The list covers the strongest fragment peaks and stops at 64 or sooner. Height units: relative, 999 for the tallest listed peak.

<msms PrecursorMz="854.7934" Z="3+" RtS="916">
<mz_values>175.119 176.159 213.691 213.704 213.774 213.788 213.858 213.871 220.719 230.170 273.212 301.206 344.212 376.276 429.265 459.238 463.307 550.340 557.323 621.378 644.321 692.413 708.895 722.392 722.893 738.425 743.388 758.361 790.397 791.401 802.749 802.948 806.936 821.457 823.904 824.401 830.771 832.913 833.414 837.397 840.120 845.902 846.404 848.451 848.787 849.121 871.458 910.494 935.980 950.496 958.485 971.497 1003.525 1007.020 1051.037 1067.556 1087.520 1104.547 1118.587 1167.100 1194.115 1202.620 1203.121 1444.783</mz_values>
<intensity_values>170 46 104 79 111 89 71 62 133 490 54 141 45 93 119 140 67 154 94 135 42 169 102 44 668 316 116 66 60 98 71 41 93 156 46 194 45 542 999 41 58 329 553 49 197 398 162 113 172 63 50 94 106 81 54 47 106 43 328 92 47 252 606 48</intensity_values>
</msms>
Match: [+229.1629]-AQQGESQEK[+229.1629]PAEEAASSK[+229.1629]
Confidence: confident, 99%
Monoisotopic mass: 2561.3542 Da; Backbone bonds with an ion: 14 of 17; Source protein: Uncharacterized protein (E8L03_05105, A0ABX6NF17); Position in protein: 37-54; Termini: one end was not made by the enzyme; Order taken from the database: G4-E5, S6-Q7, P10-A11
Peak identities: 230.170: intact tag; 273.212: a1; 301.206: b1; 376.276: y1; 429.265: b2; 463.307: y2; 550.340: y3; 557.323: b3; 621.378: y4; 692.413: y5; 722.893: b9²⁺; 738.425: y10²⁺; 743.388: b5; 802.948: y11²⁺; 806.936: b11²⁺; 821.457: y6; 848.787: precursor-H2O³⁺; 849.121: precursor-NH3³⁺; 871.458: b12²⁺; 910.494: y13²⁺; 935.980: b13²⁺; 950.496: y7; 958.485: b7; 971.497: b14²⁺; 1003.525: y15²⁺; 1007.020: b15²⁺; 1067.556: y16²⁺; 1087.520: b8; 1118.587: y9; 1444.783: b9

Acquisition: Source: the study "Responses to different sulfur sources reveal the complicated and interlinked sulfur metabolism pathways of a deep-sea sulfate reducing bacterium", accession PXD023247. Sample: Oceanidesulfovibrio marinus. Digestion enzyme: trypsin. Peptides were fragmented with HCD and the spectra were recorded on Q Exactive Plus.